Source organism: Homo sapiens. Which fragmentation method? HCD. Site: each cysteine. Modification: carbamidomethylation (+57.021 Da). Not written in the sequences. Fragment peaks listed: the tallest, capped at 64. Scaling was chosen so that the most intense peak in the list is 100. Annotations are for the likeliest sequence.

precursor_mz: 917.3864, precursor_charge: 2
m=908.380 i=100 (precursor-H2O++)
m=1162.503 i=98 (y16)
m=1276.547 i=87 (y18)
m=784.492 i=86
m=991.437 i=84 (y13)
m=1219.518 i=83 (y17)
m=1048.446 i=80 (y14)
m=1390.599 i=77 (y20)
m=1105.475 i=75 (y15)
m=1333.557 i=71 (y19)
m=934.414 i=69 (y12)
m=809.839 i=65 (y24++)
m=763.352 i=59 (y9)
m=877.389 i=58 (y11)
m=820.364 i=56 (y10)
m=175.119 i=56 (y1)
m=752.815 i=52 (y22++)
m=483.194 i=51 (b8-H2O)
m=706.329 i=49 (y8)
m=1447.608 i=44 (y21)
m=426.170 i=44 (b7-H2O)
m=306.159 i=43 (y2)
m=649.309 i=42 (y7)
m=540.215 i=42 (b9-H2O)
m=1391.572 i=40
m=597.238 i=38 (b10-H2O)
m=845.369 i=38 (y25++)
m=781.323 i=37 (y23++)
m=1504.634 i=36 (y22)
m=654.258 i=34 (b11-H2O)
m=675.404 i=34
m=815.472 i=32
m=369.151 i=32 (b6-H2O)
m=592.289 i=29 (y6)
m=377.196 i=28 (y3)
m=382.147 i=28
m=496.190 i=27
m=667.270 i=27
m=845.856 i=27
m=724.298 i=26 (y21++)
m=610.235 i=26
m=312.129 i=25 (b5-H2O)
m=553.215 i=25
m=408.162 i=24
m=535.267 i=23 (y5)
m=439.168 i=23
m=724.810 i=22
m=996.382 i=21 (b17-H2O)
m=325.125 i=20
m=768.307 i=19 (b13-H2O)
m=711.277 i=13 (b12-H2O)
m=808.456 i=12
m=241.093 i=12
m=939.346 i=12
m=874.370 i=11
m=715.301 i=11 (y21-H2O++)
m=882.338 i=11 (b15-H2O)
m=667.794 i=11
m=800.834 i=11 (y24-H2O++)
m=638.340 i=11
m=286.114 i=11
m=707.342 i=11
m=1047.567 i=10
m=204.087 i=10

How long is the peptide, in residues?
It has 27 residues.

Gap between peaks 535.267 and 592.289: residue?
With a residue mass of 57.021, glycine (G) matches the gap of 57.022.

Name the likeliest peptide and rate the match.
SGAGGGGGGGGGGGGGGGGGGGGTAMR
Confidence: 99%
Lower-ranked matches: none close

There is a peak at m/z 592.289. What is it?
m/z 592.289 is identified as y6, representing the last 6 residues (GGTAMR), charge 1+.

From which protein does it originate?
Calpain small subunit 1 (CAPNS1, P04632), residues 34 to 60.

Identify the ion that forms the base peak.
The signal at m/z 908.380 is annotated precursor-H2O++: the whole peptide after loss of water.